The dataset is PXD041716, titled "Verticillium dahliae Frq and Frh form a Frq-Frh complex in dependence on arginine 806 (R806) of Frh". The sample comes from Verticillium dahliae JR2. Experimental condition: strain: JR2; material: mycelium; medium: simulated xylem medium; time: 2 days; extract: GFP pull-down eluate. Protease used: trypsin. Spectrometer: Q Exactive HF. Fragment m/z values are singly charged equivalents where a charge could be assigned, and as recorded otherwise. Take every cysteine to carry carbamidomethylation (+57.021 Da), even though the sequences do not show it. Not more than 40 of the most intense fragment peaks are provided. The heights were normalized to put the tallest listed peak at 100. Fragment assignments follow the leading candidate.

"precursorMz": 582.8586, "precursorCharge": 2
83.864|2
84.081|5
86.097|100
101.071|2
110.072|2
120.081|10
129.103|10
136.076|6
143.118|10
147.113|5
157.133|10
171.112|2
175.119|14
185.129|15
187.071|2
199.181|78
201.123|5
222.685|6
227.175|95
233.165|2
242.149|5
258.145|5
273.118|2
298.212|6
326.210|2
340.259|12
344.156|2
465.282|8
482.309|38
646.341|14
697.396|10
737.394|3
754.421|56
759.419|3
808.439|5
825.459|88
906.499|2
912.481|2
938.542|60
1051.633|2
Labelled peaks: 175.119 y1 +R | 482.309 y4 +PPL | 697.396 y6 +NT | 754.421 y7 +G | 825.459 y8 +A | 938.542 y9 +I | 1051.633 y10 +L | 227.175 b2 +IL | 340.259 b3 +I | 465.282 y4-NH3 | 737.394 y7-NH3 | 808.439 y8-NH3 | 199.181 a2 | 157.133 int IA-CO | 185.129 int IA | 242.149 int IAG | 273.118 int GNT | 298.212 int LIA | 344.156 int AGNT | 86.097 imm(L/I)
Potential peptides:
1. ILIAGNTPPLR (0.99)
Modifications: none
Elemental formula: C53H93N15O14
Theoretical neutral mass: 1163.7026 Da
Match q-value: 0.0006
Protein match: Ribosomal protein eL8/eL30/eS12/Gadd45 domain-containing protein (BJF96_g7222, A0A2J8F5I0)
Taxon: Verticillium dahliae
Measured neutral mass: 1163.703 Da
Specificity: one end was not made by the enzyme
Order taken from the database: N6-T7, P8-L10